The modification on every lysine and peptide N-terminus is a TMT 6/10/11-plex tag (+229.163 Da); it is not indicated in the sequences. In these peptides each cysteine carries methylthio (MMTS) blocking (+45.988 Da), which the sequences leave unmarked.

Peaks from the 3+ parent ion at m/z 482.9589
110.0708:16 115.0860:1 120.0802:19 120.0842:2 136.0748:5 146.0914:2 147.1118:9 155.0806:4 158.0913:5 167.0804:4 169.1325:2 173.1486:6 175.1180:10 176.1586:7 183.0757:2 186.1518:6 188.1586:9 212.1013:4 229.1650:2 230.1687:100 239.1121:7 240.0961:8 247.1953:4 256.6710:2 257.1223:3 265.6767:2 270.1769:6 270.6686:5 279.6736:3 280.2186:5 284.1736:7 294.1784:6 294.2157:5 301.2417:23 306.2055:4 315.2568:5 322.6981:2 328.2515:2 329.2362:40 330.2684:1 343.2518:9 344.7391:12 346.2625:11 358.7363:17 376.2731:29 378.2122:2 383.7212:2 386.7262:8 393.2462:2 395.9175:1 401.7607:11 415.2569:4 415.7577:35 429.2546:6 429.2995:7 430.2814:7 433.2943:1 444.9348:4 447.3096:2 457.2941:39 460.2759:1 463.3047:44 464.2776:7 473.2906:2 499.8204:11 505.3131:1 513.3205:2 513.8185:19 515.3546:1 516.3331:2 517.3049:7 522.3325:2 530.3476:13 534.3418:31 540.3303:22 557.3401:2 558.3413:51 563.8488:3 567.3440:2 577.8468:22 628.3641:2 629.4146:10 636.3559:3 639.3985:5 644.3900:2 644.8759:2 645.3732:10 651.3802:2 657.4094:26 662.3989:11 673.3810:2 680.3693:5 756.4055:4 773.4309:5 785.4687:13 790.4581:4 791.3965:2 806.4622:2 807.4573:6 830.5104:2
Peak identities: intact tag = 230.17 | QQ internal = 257.12 | a1 = 301.24 | y4-H2O++ = 322.70 | b1 = 329.24 | y1 = 376.27 | y5-H2O++ = 386.73 | a2 = 429.30 | b2 = 457.29 | y2 = 463.30 | y3-H2O = 516.33 | a3 = 530.35 | y3 = 534.34 | b3-H2O = 540.33 | b3 = 558.34 | a4 = 629.41 | b4-H2O = 639.40 | y4-H2O = 644.39 | y4-NH3 = 645.37 | b4 = 657.41 | y4 = 662.40 | y5-NH3 = 773.43 | b5 = 785.47 | y5 = 790.46
Call: VQTVQQASK (99%)
Calculated monoisotopic mass: 1445.8608 Da
Share of listed intensity explained: 54%
Neutral mass: 1445.855 Da
Residues the ladder does not order: none

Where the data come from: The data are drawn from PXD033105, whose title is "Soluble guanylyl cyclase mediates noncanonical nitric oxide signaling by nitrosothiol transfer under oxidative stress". Organisms in this study: Mus musculus and Rattus norvegicus. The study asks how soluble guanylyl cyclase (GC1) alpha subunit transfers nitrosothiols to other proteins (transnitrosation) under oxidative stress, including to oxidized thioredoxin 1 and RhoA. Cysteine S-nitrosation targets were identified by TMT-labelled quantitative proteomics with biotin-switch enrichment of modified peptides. Enzymatic digestion was performed using trypsin. Instrument of acquisition: Q Exactive HF.